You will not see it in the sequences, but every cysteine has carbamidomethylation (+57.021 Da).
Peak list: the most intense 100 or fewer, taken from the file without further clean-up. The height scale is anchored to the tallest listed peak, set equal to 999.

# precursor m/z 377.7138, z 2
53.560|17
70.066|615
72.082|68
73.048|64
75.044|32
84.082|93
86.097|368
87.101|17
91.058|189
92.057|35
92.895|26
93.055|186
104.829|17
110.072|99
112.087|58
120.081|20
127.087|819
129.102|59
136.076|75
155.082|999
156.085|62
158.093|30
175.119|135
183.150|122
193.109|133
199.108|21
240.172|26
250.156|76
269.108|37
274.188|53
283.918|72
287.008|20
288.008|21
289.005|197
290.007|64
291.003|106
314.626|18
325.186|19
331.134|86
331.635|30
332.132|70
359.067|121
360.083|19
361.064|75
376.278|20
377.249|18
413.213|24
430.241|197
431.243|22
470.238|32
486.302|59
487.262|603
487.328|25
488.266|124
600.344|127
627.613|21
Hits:
- GPIGPTGR: 98%
Calculated mass: 753.4133 Da; Precursor error: -0.4 ppm; Backbone bonds with an ion: 4 of 7; Taxon: Homo sapiens; Order not shown by the fragments: G1-P2, P5-G7
Ion assignments: immonium P at 70.066, immonium L/I at 86.097, immonium L/I M+1 at 87.101, immonium R-NH3 at 112.087, a2 at 127.087, b2 at 155.082, b2 M+1 at 156.085, y1-NH3 at 158.093, y1 at 175.119, int(PT) at 199.108, a3 at 240.172, b3-H2O at 250.156, b4 at 325.186, y4-NH3 at 413.213, y4 at 430.241, y4 M+1 at 431.243, y5-NH3 at 470.238, y5 at 487.262, y5 M+1 at 488.266, y6 at 600.344

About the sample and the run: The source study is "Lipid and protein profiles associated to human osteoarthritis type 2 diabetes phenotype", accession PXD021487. The sample material stems from Homo sapiens. Human articular cartilage from osteoarthritis patients with or without type 2 diabetes was profiled to find protein (and lipid) differences linked to the metabolic osteoarthritis/diabetes phenotype. The proteomic part uses label-free shotgun LC-MS/MS of cartilage digests. Recorded for this sample: material: cartilage; clinical group: osteoarthritis. Protease used: trypsin. For these measurements the instrument was Q Exactive and fragmentation was done by HCD.